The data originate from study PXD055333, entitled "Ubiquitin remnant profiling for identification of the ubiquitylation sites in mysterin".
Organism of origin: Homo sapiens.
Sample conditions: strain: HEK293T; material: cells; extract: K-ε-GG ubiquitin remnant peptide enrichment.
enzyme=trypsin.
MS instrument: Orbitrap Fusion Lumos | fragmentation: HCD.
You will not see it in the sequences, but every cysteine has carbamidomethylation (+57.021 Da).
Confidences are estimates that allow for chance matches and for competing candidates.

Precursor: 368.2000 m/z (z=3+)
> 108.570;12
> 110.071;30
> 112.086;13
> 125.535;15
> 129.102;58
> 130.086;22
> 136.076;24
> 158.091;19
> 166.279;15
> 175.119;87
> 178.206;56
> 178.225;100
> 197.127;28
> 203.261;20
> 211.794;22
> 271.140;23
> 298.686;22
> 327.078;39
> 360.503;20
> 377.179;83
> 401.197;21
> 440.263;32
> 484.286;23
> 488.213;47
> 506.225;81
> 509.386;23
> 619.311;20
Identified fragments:
y1 +R 175.119
y3 +SD 377.179
y4 +E 506.225
y5 +I 619.311
b3 +IK[GG]Q 484.286
y1-NH3 158.091
y4-H2O 488.213
imm(R-NH3) 112.086
Assignment: IK[GG]QIESDR 98%
Molecular formula: C45H79N15O17
Calculated mass: 1101.5778 Da
Precursor error: +0.3 ppm
Share of listed intensity explained: 39%
Protein match: Borealin (CDCA8, Q53HL2)
Location: 36-43
Taxon: Homo sapiens
Measured neutral mass: 1101.578 Da
Residues whose order the peaks leave open: I1-Q3, S6-D7